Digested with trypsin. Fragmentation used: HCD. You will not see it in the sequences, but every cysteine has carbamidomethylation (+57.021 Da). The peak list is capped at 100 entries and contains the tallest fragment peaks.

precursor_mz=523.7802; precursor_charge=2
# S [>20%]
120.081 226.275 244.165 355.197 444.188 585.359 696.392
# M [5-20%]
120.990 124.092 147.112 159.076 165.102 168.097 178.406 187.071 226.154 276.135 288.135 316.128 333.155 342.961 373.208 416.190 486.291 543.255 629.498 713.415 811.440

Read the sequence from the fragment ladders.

The precursor at m/z 523.7802, charge 2+, has a neutral mass of 1045.546 Da.

y ladder (C-terminus first), start = water + proton (19.018):
y1 147.112: +128.094 = K
y2 244.165: +97.053 = P
y3 373.208: +129.043 = E
y4 486.291: +113.083 = L/I
y5 585.359: +99.068 = V
y6 713.415: +128.056 = Q
Remainder from the last y ion to MH+: 333.14 = possibly F + W (order not shown)

Reading, N- to C-terminus: [333.14 Da]QVLEPK (unresolved stretches are given as masses). Mass does not tell L from I, so L stands for either.

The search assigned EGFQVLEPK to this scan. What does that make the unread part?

Gap 333.14 -> EGF (333.132)
Total: 1045.544 Da calculated, 1045.546 Da from the precursor.

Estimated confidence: confident
Fragment annotation: [(120.081, "Imm-F"), (147.112, "y1"), (159.076, "a2"), (187.071, "b2"), (226.154, "y2-18"), (244.165, "y2"), (276.135, "FQ internal"), (316.128, "b3-18"), (333.155, "GFQ internal"), (355.197, "y3-18"), (373.208, "y3"), (444.188, "b4-18"), (486.291, "y4"), (543.255, "b5-18"), (585.359, "y5"), (696.392, "y6-17"), (713.415, "y6")]